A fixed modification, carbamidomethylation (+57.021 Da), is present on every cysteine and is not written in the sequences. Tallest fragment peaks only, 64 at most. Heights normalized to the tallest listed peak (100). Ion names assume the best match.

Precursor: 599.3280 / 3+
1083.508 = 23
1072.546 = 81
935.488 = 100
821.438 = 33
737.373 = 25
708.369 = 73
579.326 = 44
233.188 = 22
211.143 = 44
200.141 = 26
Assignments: 579.326 y5 | 708.369 y6 | 821.438 y7 | 935.488 y8 | 1072.546 y9 | 211.143 b2
Top candidate: IPLGTEIHNIELYAGR (very likely, 90%)
PTMs: none; Molecular formula: C81H130N22O24; Monoisotopic mass: 1794.9628 Da; Error: -0.4 ppm; Intensity explained: 80%; Bonds covered: 6 of 15; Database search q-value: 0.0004; Precursor neutral mass: 1794.962 Da; Residues the ladder does not order: I1-P2, L3-I7, L12-R16

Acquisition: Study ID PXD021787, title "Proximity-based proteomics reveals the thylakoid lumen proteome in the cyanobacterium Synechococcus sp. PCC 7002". Species in the dataset: Synechococcus sp. and Picosynechococcus sp. PCC 7002. The sample: strain: PCC 7002; material: cells; medium: A+ medium, 37 °C, continuous light; treatment: biotin-phenol 2.5 mM 30 min then H2O2 10 mM 1 min (APEX2 labelling); extract: streptavidin enrichment of biotinylated proteins, on-bead trypsin digest. Proteins were digested with trypsin. Note that the instrument was Q Exactive HF-X. The peak lists were processed by MaxQuant, which moves fragments of known charge to their 1+ m/z.